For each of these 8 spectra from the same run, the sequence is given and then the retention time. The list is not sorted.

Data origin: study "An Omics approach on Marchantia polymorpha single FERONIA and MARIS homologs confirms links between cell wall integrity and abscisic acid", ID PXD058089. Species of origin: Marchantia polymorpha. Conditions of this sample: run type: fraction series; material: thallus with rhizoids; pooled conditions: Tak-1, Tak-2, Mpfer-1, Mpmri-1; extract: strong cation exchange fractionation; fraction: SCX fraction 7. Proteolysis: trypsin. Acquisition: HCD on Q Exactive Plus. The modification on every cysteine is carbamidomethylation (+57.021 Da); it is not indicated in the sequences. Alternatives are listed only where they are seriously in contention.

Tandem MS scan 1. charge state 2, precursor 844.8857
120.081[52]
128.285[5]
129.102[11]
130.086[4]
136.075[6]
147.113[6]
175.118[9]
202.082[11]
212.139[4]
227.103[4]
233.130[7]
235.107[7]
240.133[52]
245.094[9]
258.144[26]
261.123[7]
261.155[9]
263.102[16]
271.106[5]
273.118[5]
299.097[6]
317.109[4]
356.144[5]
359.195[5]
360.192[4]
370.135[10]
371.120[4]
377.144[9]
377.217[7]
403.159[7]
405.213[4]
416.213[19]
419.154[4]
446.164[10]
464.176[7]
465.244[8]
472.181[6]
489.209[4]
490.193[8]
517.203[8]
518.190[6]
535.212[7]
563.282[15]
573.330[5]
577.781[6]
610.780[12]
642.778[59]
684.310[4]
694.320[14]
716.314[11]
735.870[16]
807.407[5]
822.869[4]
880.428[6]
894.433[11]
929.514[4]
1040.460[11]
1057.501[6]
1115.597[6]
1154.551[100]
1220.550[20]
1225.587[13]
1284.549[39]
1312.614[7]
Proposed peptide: FDNSAPYSIMFGPDK - very strong
Assignments:
imm(F) 120.08
y(1)-H2O+ 129.10
y(1)-NH3+ 130.09
imm(Y) 136.08
y(1)+ 147.11
int NS 202.08
a(2)+ 235.11
b(2)-H2O+ 245.09
int PY 261.12
b(2)+ 263.10
int NSA 273.12
int DNS-H2O 299.10
int DNS 317.11
y(3)+ 359.20
b(3)+ 377.14
y(4)+ 416.21
b(4)-H2O+ 446.16
b(4)+ 464.18
b(5)-H2O+ 517.20
b(5)-NH3+ 518.19
b(5)+ 535.21
y(5)+ 563.28
y(10)++ 577.78
y(6)+ 694.32
y(7)+ 807.41
y(8)+ 894.43
y(9)+ 1057.50
y(10)+ 1154.55
y(11)+ 1225.59
y(12)+ 1312.61
Likely interfering peptide: GSLFPMCGM[+15.9949]NLGFNK/2 at m/z 844.88, with b(3)+ 258.14, y(2)+ 261.16, b(4)+ 405.21, y(4)+ 465.24, y(11)+ 1284.55
Recorded at 84.0 min

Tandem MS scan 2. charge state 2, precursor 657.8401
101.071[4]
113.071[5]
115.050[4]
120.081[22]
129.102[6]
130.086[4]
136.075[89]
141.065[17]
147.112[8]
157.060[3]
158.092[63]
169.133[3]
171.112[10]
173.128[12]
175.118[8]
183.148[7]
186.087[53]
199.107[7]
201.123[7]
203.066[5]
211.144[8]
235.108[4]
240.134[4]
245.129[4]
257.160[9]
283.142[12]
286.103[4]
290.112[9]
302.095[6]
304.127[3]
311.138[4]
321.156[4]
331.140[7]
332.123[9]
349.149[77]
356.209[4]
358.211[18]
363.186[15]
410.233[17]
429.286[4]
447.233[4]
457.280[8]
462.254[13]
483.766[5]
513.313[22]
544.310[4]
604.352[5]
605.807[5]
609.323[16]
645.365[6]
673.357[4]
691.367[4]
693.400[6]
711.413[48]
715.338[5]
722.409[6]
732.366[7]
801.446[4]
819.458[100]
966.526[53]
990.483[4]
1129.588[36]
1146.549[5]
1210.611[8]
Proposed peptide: NAYFPLFVSEK - very strong
Assignments:
imm(F) 120.08
y(1)-H2O+ 129.10
y(1)-NH3+ 130.09
imm(Y) 136.08
y(1)+ 147.11
a(2)+ 158.09
int PL-CO 183.15
b(2)+ 186.09
int PL 211.14
int AY 235.11
int FP 245.13
int YF-CO 283.14
int YF 311.14
a(3)+ 321.16
b(3)-H2O+ 331.14
b(3)-NH3+ 332.12
b(3)+ 349.15
int FPL 358.21
y(3)+ 363.19
y(7)++ 410.23
int PLFV 457.28
y(4)+ 462.25
y(8)++ 483.77
int PLFVS 544.31
y(5)+ 609.32
int PLFVSE 673.36
y(6)+ 722.41
y(7)-H2O+ 801.45
y(7)+ 819.46
y(8)+ 966.53
y(9)+ 1129.59
Recorded at 85.1 min

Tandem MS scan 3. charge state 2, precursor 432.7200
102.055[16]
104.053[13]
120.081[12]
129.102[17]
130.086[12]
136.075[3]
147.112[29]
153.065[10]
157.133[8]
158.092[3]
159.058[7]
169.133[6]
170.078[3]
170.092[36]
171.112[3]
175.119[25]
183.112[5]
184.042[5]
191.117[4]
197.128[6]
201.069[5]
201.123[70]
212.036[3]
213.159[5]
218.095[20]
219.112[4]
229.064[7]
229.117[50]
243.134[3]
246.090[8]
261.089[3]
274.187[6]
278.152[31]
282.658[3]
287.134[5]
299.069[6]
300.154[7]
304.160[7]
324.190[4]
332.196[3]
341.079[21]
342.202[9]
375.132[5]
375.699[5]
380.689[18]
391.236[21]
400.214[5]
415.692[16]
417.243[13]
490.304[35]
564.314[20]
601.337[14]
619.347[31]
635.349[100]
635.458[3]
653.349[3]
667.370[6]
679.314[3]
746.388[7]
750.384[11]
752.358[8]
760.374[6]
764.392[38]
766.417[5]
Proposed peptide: NMEVLMK - very strong
Assignments:
imm(E) 102.06
imm(M) 104.05
y(1)-H2O+ 129.10
y(1)-NH3+ 130.09
y(1)+ 147.11
a(2)+ 218.10
b(2)-NH3+ 229.06
b(2)+ 246.09
y(2)+ 278.15
int EVL-H2O 324.19
int EVL 342.20
b(3)+ 375.13
y(6)++ 375.70
y(3)+ 391.24
y(4)+ 490.30
y(5)-H2O+ 601.34
y(5)+ 619.35
y(6)+ 750.38
Recorded at 46.6 min

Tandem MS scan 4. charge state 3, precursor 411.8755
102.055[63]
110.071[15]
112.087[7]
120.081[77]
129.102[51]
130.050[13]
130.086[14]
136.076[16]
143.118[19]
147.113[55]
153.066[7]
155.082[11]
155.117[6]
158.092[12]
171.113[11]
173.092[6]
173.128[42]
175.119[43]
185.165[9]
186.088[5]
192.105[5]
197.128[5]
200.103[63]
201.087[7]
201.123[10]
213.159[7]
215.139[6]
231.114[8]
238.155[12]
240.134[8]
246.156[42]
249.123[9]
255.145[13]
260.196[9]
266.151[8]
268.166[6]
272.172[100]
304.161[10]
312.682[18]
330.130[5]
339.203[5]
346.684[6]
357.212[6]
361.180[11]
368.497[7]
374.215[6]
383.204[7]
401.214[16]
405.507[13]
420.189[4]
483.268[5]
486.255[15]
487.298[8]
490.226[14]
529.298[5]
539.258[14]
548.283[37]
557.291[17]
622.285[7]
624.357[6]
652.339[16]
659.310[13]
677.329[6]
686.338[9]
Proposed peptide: KVEEAEFEPR - very strong
Assignments:
imm(E) 102.06
imm(R-NH3) 112.09
imm(F) 120.08
y(1)-NH3+ 158.09
y(1)+ 175.12
y(3)-H2O++ 192.11
y(2)-NH3+ 255.15
y(2)+ 272.17
int EEA 330.13
b(3)-H2O+ 339.20
b(3)+ 357.21
y(3)-H2O+ 383.20
y(3)+ 401.21
b(4)+ 486.26
a(5)+ 529.30
y(4)+ 548.28
b(5)+ 557.29
y(5)-H2O+ 659.31
y(5)+ 677.33
b(6)+ 686.34
Recorded at 33.4 min

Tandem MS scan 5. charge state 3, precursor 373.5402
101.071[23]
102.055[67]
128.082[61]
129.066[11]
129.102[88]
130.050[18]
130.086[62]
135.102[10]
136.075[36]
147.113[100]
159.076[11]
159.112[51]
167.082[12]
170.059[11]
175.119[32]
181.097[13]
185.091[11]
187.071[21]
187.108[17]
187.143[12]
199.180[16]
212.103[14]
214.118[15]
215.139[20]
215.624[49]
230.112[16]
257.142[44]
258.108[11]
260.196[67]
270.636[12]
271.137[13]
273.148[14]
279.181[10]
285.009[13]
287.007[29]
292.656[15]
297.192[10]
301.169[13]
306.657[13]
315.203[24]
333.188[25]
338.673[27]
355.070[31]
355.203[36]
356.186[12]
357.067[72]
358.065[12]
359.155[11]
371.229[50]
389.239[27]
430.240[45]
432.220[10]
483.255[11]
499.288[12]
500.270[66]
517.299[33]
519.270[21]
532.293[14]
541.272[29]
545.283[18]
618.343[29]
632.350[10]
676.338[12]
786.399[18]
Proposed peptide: KSVGETQELK - very strong
Assignments:
imm(Q) 101.07
imm(E) 102.06
y(1)-H2O+ 129.10
y(1)-NH3+ 130.09
y(1)+ 147.11
y(2)+ 260.20
b(6)-H2O++ 292.66
b(3)-H2O+ 297.19
b(3)+ 315.20
int ETQ 359.16
y(3)-H2O+ 371.23
y(3)+ 389.24
b(5)-H2O+ 483.26
y(4)-H2O+ 499.29
y(4)-NH3+ 500.27
y(4)+ 517.30
y(5)+ 618.34
y(7)-H2O+ 786.40
Recorded at 13.2 min

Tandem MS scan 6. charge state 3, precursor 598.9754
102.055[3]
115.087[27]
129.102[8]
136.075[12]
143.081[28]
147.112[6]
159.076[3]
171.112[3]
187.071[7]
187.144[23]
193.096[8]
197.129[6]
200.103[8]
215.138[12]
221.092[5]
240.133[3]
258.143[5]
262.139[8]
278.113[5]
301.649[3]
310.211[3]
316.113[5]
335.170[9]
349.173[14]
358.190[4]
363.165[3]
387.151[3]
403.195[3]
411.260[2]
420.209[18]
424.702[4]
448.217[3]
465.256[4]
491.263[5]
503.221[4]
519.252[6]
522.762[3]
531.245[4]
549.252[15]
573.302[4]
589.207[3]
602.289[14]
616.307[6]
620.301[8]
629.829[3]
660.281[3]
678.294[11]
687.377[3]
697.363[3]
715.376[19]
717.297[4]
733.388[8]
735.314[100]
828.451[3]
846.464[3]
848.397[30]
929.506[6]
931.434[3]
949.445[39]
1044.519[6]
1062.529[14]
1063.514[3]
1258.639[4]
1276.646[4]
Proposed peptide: AAGYGVTILTLGEEASDK - very strong
Assignments:
imm(E) 102.06
a(2)+ 115.09
y(1)-H2O+ 129.10
imm(Y) 136.08
b(2)+ 143.08
y(1)+ 147.11
int AS 159.08
int LG 171.11
int GE 187.07
int TI-CO 187.14
int GY-CO 193.10
int TI-H2O 197.13
b(3)+ 200.10
int TI 215.14
int GY 221.09
int GVT-H2O 240.13
int GVT 258.14
y(2)+ 262.14
int GYG 278.11
int GEE 316.11
a(4)+ 335.17
y(3)+ 349.17
b(4)+ 363.17
int GEEA 387.15
y(4)+ 420.21
y(8)++ 424.70
a(6)+ 491.26
b(6)+ 519.25
y(10)-H2O++ 522.76
y(5)-H2O+ 531.25
y(5)+ 549.25
b(7)-H2O+ 602.29
b(7)+ 620.30
y(12)-H2O++ 629.83
y(6)-H2O+ 660.28
y(6)+ 678.29
b(8)-H2O+ 715.38
y(7)-H2O+ 717.30
b(8)+ 733.39
y(7)+ 735.31
b(9)-H2O+ 828.45
b(9)+ 846.46
y(8)+ 848.40
b(10)-H2O+ 929.51
y(9)-H2O+ 931.43
y(9)+ 949.45
y(10)-H2O+ 1044.52
y(10)+ 1062.53
y(12)-H2O+ 1258.64
Recorded at 84.9 min

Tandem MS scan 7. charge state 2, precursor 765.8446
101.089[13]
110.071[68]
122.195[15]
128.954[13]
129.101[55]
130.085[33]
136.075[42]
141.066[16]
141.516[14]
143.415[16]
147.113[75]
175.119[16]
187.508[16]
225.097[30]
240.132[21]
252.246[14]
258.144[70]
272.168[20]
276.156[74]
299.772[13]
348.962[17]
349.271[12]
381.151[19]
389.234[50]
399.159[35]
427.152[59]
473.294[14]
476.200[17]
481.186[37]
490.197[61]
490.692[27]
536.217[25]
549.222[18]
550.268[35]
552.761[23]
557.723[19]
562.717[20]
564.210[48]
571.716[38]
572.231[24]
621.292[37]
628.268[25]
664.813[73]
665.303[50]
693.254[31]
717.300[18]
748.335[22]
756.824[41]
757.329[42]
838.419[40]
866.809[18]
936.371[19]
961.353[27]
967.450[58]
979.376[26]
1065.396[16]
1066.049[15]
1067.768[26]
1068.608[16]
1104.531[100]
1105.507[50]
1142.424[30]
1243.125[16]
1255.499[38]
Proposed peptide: SDSHHEANTYLEK - very strong
Assignments:
imm(H) 110.07
y(1)-H2O+ 129.10
y(1)-NH3+ 130.09
imm(Y) 136.08
y(1)+ 147.11
int SH 225.10
y(2)-H2O+ 258.14
y(2)+ 276.16
y(3)+ 389.23
a(4)+ 399.16
b(4)+ 427.15
b(9)-H2O++ 481.19
b(9)++ 490.20
a(5)+ 536.22
y(9)++ 552.76
b(10)-H2O++ 562.72
b(5)+ 564.21
b(10)++ 571.72
y(10)++ 621.29
b(11)++ 628.27
y(11)++ 664.81
b(6)+ 693.25
precursor-H2O++ 756.82
precursor-NH3++ 757.33
y(7)+ 838.42
b(9)-H2O+ 961.35
y(8)+ 967.45
b(9)+ 979.38
y(9)+ 1104.53
b(10)+ 1142.42
b(11)+ 1255.50
Recorded at 19.5 min

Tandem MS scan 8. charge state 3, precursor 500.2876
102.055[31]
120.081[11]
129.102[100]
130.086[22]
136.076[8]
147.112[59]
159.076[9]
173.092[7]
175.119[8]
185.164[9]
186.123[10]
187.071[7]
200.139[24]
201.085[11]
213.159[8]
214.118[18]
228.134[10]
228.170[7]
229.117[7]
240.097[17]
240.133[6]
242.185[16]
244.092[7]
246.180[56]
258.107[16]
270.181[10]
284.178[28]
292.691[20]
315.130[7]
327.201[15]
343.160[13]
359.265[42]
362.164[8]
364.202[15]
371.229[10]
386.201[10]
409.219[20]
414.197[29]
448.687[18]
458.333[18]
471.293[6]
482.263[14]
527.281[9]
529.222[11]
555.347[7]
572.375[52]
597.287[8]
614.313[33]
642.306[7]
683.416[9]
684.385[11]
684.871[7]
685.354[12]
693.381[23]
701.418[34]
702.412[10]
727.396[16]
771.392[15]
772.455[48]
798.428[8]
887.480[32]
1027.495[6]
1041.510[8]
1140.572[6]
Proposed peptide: IKEQLDAENVIVK - very strong
Assignments:
imm(E) 102.06
y(1)-H2O+ 129.10
y(1)-NH3+ 130.09
y(1)+ 147.11
int DA-CO 159.08
int AE-CO 173.09
int VI-CO 185.16
int NV-CO 186.12
int DA 187.07
int AE 201.09
int VI 213.16
int NV 214.12
y(2)-H2O+ 228.17
int LD 229.12
int EQ-H2O 240.10
b(2)+ 242.19
int EN 244.09
y(2)+ 246.18
int EQ 258.11
int AEN 315.13
int NVI 327.20
int ENV 343.16
y(3)+ 359.27
b(6)++ 364.20
b(3)+ 371.23
int KEQ 386.20
int AENV 414.20
y(4)+ 458.33
b(4)-NH3+ 482.26
y(5)-NH3+ 555.35
y(5)+ 572.38
y(6)-NH3+ 684.39
y(12)-NH3++ 684.87
y(12)++ 693.38
y(6)+ 701.42
b(6)+ 727.40
y(7)+ 772.46
b(7)+ 798.43
y(8)+ 887.48
b(9)+ 1041.51
Recorded at 56.6 min